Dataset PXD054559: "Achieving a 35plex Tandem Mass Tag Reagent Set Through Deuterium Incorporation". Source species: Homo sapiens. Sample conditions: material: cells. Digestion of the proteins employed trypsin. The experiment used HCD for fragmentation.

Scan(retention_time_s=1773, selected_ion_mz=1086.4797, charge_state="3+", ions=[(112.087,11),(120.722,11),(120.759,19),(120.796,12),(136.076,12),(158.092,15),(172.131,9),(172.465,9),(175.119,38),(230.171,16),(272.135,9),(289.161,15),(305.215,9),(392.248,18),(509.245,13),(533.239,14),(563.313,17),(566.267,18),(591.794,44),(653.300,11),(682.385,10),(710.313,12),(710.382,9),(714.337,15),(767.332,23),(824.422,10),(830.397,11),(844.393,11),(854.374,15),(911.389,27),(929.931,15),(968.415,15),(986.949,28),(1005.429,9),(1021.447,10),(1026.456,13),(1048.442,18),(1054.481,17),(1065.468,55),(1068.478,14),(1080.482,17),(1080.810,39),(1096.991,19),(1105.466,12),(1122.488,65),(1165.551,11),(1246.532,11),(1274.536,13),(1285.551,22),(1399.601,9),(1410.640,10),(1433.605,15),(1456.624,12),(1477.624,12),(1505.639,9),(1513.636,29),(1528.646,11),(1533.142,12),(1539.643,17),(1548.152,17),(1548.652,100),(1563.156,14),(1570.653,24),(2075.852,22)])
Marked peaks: y1+ +R (175.12); y3+ +GG (289.16); y5+ +GY (509.25); y6+ +G (566.27); y7+ +S (653.30); y8+ +G (710.31); y10+ +SG (854.37); y11+ +G (911.39); y12+ +G (968.42); y13+ +P (1065.47); y13++ (533.24); y14+ +G (1122.49); y15+ +Y (1285.55); y16+ +N (1399.60); y17+ +G (1456.62); y18+ +G (1513.64); y19+ +G (1570.65); y24+ (2075.85); y29++ (1274.54); y32++ +GNF (1433.61); b1+ +(+304.21)-S (392.25); b3+ +GN (563.31); b4+ +F (710.38); b6+ +GG (824.42); b9++ +SRN(+0.98) (591.79); b12++ +MGG (714.34); b14++ +PY (844.39); b17++ +GGG (929.93); b18++ +N (986.95); b19++ +Y (1068.48); b20++ +G (1096.99); y1-NH3+ (158.09); y3-NH3+ (272.14); y13-NH3+ (1048.44); y14-NH3+ (1105.47); b9-NH3+ (1165.55); b12-NH3+ (1410.64); b32-H2O++ (1533.14); a4+ (682.39); prec-H2O+++ (1080.48); prec-NH3+++ (1080.81); R-NH3 immonium (112.09); Y immonium (136.08); cleaved tag (305.22)
Rank 1: (+304.21)-SGNFGGSRN(+0.98)MGGPYGGGNYGPGGSGGSGGYGGR (very strong)
Modified residues: a TMTpro tag on the N-terminus and deamidation on N9
Molecular formula: C129[13C]7H198N42[15N]2O48S
Matched intensity: 70%
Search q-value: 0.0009
Protein match: Heterogeneous nuclear ribonucleoproteins A2/B1 (HNRNPA2B1, P22626)
Protein positions: 318-350
Neutral mass: 3256.417 Da
Order not shown by the fragments: G2-N3, S7-N9, M10-G12, P13-Y14, S24-G25, G29-Y30